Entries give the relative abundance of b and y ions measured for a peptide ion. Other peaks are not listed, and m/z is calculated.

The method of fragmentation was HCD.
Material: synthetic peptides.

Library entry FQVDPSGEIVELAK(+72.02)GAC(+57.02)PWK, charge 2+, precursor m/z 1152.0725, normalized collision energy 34
147.11 / 224 <y1>
276.13 / 999 <b2>
430.24 / 429 <y3>
860.38 / 119 <b8>

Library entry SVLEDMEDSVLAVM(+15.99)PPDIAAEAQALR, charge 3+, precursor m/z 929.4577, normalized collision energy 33
175.12 / 120 <y1>
187.11 / 168 <b2>
288.20 / 62 <y2>
300.19 / 82 <b3>
429.23 / 22 <b4>
487.30 / 18 <y4>
544.26 / 43 <b5>
558.34 / 95 <y5>
577.81 / 69 <y11^2>
626.34 / 936 <y12^2>
675.30 / 26 <b6>
687.38 / 67 <y6>
699.86 / 31 <y13^2>
758.42 / 116 <y7>
804.34 / 27 <b7>
829.45 / 250 <y8>
919.37 / 54 <b8>
942.54 / 155 <y9>
1006.40 / 52 <b9>
1057.56 / 113 <y10>
1105.47 / 49 <b10>
1154.62 / 283 <y11>
1218.56 / 25 <b11>
1251.67 / 999 <y12>
1289.59 / 29 <b12>
1398.70 / 98 <y13>
1497.77 / 27 <y14>

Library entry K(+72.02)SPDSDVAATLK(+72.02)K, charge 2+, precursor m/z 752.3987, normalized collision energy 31
147.11 / 679 <y1>
288.16 / 755 <b2>
347.23 / 240 <y2>
385.21 / 52 <b3>
460.31 / 231 <y3>
472.22 / 20 <b9^2>
561.36 / 139 <y4>
608.82 / 637 <y11^2>
632.40 / 363 <y5>
652.34 / 173 <y12^2>
702.29 / 61 <b6>
703.43 / 298 <y6>
801.36 / 81 <b7>
802.50 / 218 <y7>
917.53 / 94 <y8>
1004.56 / 236 <y9>
1044.48 / 12 <b10>
1119.59 / 266 <y10>
1157.57 / 17 <b11>
1216.64 / 999 <y11>